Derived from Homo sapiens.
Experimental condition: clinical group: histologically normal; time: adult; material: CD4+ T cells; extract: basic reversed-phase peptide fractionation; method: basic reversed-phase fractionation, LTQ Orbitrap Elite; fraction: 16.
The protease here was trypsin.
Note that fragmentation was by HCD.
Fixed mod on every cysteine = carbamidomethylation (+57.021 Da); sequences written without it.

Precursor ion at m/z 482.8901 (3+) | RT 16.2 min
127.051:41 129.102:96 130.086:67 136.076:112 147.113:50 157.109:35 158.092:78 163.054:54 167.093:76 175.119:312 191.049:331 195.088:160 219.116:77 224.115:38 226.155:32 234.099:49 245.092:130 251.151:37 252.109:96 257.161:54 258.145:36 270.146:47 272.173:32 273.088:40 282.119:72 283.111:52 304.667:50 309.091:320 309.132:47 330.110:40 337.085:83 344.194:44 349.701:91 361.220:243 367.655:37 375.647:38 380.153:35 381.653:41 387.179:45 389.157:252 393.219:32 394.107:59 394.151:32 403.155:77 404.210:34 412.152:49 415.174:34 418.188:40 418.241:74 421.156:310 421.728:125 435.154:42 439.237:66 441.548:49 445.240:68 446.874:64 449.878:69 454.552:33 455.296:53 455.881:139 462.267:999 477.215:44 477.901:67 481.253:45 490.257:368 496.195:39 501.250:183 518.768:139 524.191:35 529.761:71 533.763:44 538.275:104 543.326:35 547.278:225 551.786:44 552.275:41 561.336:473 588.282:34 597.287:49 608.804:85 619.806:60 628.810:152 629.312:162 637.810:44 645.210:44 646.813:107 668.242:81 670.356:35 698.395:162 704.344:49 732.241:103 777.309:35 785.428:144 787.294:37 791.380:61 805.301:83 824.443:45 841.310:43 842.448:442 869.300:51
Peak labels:
| m/z | ion |
|---|---|
| 175.119 | y1+ +R |
| 361.220 | y3+ +SV |
| 462.267 | y4+ +T |
| 561.336 | y5+ +V |
| 698.395 | y6+ +H |
| 349.701 | y6++ |
| 785.428 | y7+ +S |
| 393.219 | y7++ |
| 842.448 | y8+ +G |
| 421.728 | y8++ |
| 490.257 | y9++ +H |
| 518.768 | y10++ +G |
| 547.278 | y11++ +G |
| 628.810 | y12++ +Y |
| 191.049 | b1+ +[Carbamyl]-M[Oxidation] |
| 157.109 | y1-H2O+ |
| 158.092 | y1-NH3+ |
| 257.161 | y2-NH3+ |
| 344.194 | y3-NH3+ |
| 445.240 | y4-NH3+ |
| 543.326 | y5-H2O+ |
| 824.443 | y8-H2O+ |
| 481.253 | y9-H2O++ |
| 538.275 | y11-H2O++ |
| 619.806 | y12-H2O++ |
| 163.054 | a1+ |
| 477.215 | precursor-NH3+++ |
| 167.093 | internal-GH-CO |
| 195.088 | internal-GH |
| 252.109 | internal-GGH |
| 282.119 | internal-HGS |
| 309.132 | internal-GGHG |
| 415.174 | internal-YGGH |
| 136.076 | immonium Y |
| 629.312 | y12++ M+1 |
Possible identities: {"[Carbamyl]-M[Oxidation]YGGHGSHVTSVR": "99%"}
PTMs: carbamylation on the N-terminus and oxidation on M1 | Matched intensity: 56% | Bonds covered: 11 of 12 | From protein: Echinoderm microtubule-associated protein-like 3 (EML3, Q32P44) | Protein's organism: Homo sapiens | Observed mass: 1445.648 Da